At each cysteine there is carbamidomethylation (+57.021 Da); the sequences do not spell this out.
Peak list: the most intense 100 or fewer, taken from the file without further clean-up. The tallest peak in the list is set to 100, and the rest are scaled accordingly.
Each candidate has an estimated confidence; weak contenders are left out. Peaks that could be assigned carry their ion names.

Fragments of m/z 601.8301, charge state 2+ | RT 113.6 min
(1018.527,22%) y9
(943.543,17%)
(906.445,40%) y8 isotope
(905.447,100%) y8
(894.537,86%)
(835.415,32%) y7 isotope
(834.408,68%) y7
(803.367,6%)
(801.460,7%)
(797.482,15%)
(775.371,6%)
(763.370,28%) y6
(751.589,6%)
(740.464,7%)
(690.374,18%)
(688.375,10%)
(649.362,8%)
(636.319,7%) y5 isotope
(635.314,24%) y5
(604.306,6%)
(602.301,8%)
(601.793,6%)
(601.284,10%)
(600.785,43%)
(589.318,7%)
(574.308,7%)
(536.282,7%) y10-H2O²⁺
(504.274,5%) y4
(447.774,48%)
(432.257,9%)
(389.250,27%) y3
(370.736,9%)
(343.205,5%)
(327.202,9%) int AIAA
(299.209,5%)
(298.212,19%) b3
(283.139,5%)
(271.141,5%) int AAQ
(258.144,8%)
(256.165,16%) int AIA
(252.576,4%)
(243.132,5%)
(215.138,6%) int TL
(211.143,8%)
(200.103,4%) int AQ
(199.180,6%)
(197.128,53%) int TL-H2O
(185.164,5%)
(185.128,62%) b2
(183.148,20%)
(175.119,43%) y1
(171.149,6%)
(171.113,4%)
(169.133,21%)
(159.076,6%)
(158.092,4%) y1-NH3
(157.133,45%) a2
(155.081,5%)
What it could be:
1. LAIAAQMDTLR: 0.99
Modifications: none; Mass error: -2.7 ppm; Bond coverage: 8 of 10; Residues the ladder does not order: L1-A2, T9-L10

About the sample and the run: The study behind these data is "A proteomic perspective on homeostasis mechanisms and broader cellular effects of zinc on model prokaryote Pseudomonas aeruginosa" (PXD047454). In terms of species, the sample is from Pseudomonas aeruginosa PAO1. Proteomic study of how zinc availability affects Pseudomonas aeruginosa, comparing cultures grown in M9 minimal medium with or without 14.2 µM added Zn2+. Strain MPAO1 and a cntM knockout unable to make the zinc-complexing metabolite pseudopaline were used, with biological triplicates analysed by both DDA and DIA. Sample details: material: cells; medium: M9 minimal medium; time: 16 h (mid-log phase). Proteolytic enzyme: trypsin. Spectra were acquired on Q Exactive.